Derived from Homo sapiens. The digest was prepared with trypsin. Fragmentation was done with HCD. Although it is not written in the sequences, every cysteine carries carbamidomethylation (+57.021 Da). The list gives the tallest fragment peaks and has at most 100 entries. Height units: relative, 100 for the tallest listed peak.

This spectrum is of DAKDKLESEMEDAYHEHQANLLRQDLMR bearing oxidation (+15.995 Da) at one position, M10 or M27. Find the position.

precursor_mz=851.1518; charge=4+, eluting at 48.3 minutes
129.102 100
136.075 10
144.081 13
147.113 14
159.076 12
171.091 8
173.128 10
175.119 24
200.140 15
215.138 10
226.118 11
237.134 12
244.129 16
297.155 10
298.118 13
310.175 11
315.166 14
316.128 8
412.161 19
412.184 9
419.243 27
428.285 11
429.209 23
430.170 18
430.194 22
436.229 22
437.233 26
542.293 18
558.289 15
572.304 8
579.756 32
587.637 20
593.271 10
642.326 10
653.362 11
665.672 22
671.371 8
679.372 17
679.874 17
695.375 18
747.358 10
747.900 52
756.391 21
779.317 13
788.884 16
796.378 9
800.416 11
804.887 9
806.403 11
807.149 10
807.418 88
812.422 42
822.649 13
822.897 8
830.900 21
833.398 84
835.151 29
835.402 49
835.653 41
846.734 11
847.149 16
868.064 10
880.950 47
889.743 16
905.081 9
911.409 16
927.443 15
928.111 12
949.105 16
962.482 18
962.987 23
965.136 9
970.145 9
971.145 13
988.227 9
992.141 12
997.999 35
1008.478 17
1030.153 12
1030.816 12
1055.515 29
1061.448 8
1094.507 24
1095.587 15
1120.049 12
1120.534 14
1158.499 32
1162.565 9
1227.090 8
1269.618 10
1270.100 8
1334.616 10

The modification must be on M10, not on M27, to fit y(12)^2 at 747.900, y(13)^2 at 812.422 and y(14)^2 at 880.950. The location is M10: DAKDKLESEM[Oxidation]EDAYHEHQANLLRQDLMR.

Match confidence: near certain
What each peak is:
747.900: y(12)^2
835.402: precursor-CH4SO^4 13C
880.950: y(14)^2
812.422: y(13)^2
835.653: precursor-CH4SO^4 13C2
997.999: y(16)^2
835.151: precursor-CH4SO^4
1055.515: y(17)^2
419.243: y(3)
175.119: y(1)
962.987: y(15)^2 13C
430.194: b(4)
665.672: y(16)^3
587.637: y(14)^3
412.161: internal YHE-H2O
430.170: internal YHE
962.482: y(15)^2
679.874: y(11)^2 13C
679.372: y(11)^2
558.289: b(5)
315.166: b(3)
159.076: a(2)
653.362: b(6)-H2O
800.416: b(7)
297.155: b(3)-H2O
868.064: y(21)^3
136.075: immonium Y
412.184: b(4)-H2O
671.371: b(6)